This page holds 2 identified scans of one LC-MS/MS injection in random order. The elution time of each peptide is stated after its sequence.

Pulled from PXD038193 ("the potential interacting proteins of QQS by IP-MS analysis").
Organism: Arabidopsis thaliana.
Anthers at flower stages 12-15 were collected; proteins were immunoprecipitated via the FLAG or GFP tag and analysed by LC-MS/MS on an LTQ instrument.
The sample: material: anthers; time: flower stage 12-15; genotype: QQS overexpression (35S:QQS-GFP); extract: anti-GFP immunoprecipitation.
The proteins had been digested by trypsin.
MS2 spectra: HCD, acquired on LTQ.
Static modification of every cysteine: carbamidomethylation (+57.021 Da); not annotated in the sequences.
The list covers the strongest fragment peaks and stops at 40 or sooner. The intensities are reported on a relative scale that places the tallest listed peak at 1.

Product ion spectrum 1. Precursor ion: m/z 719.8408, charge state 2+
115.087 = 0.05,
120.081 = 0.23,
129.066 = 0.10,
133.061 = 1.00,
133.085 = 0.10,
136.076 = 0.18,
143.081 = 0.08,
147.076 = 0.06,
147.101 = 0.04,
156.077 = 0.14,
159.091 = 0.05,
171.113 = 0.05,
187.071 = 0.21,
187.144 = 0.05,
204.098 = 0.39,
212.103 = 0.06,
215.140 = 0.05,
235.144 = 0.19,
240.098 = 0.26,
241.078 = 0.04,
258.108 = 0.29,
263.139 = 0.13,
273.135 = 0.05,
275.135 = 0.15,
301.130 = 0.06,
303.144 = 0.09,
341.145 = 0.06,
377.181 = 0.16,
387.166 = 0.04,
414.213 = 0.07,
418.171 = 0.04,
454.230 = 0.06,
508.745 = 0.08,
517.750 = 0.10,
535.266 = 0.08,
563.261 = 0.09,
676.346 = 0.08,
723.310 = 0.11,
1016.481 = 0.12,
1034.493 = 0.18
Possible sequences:
* EQFPTISFADFH [0.90]
Fragment assignments:
mz,ion
258.108,b2
240.098,b2-H2O
120.081,imm F
1034.493,y9
377.181,a3
156.077,y1
1016.481,y9-H2O
723.310,y6
517.750,y9++
303.144,y2
508.745,y9-H2O++
387.166,b3-H2O
418.171,y3
241.078,b2-NH3
Eluted at 51.2 min

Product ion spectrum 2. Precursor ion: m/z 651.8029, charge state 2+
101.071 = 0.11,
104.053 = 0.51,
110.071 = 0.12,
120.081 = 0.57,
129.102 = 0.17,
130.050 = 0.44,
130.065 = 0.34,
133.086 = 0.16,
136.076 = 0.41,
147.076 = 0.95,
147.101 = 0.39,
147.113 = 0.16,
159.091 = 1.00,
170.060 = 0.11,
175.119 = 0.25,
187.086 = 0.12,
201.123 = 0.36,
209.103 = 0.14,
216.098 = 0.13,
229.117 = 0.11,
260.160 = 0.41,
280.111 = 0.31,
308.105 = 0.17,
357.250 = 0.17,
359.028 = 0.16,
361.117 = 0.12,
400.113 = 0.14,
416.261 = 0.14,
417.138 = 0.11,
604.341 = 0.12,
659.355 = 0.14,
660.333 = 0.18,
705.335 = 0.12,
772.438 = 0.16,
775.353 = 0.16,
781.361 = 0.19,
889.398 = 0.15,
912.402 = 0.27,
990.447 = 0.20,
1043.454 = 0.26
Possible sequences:
* AHPDVFNMMLQ [0.99]
Fragment assignments:
mz,ion
147.076,y1
120.081,imm F
104.053,imm M
130.050,y1-NH3
260.160,y2
912.402,b8
781.361,b7
209.103,b2
110.071,imm H
101.071,imm Q
Eluted at 48.2 min